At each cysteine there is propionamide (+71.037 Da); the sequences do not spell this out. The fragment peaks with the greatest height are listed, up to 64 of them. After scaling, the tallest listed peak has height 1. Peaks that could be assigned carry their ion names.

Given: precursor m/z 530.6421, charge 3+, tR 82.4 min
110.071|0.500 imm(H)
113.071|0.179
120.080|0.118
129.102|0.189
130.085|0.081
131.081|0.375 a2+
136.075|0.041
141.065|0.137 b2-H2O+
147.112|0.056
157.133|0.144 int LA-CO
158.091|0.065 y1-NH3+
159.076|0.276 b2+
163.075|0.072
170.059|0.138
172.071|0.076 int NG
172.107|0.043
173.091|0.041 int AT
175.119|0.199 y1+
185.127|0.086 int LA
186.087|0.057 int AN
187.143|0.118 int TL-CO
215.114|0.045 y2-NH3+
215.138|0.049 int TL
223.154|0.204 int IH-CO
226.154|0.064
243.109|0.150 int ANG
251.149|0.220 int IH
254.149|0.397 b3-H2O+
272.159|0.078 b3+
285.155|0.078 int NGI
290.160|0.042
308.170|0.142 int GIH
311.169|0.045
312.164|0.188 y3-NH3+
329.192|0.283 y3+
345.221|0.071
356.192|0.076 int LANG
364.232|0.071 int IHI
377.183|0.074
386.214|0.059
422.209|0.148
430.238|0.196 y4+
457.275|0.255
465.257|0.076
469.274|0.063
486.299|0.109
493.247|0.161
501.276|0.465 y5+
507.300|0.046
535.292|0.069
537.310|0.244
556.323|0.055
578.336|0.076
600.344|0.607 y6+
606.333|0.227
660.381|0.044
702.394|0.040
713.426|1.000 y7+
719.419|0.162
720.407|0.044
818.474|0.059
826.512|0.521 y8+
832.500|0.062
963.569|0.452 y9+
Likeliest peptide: GTLANGIHILVATPGR, 0.99
Chemical formula: C70H120N22O20
Intensity explained: 69%
Bonds covered: 10 of 15
Order not shown by the fragments: G1-T2, A4-I7, P14-G15

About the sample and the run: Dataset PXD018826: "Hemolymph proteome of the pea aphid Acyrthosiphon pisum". This sample is of Acyrthosiphon pisum origin. Recorded for this sample: strain: LL01; material: hemolymph; extract: hemolymph supernatant, 2D gel spot, trypsin digest; fraction: 2D gel spot 7. Proteins were subjected to digestion with trypsin. Data were collected on Q Exactive.